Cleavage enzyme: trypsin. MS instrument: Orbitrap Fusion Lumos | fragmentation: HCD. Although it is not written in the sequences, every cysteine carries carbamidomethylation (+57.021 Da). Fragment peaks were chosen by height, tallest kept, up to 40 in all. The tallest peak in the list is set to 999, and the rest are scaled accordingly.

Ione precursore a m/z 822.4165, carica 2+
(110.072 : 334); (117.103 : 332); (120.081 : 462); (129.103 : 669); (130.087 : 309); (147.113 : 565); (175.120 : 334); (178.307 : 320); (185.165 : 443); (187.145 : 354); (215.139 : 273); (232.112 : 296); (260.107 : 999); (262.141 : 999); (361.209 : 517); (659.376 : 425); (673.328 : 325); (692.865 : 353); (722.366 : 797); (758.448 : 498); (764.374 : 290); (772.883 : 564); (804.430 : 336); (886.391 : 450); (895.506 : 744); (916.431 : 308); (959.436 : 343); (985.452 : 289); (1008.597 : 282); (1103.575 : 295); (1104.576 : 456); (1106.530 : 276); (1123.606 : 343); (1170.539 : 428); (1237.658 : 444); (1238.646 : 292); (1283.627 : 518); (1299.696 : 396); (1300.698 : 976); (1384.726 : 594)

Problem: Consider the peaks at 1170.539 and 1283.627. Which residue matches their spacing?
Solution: gap=113.088; residue=leucine or isoleucine (L/I); residue mass=113.084

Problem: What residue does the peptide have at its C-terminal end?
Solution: Lysine (K)

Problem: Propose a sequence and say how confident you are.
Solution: VCFNDLHVNALVDK
Estimated probability: 99%

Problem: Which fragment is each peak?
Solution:
mz,ion
147.113,y1
262.141,y2
361.209,y3
659.376,y6
758.448,y7
895.506,y8
1008.597,y9
1123.606,y10
1237.658,y11
1384.726,y12
692.865,y12 2+
772.883,y13 2+
260.107,b2
886.391,b7
985.452,b8
1170.539,b10
1283.627,b11
129.103,y1-H2O
130.087,y1-NH3
764.374,y13-NH3 2+
232.112,a2
110.072,immonium H
120.081,immonium F

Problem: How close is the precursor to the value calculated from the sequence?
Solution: Compared with the calculated m/z (822.4141), the error amounts to +2.9 ppm.

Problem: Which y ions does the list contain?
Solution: y1, y2, y3, y6, y7, y8, y9, y10, y11, y12 and y13.

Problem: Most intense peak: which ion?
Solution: Identity of m/z 260.107: b2 - the first 2 residues (VC), charge 1+.

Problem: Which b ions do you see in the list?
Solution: b2, b7, b8, b10 and b11.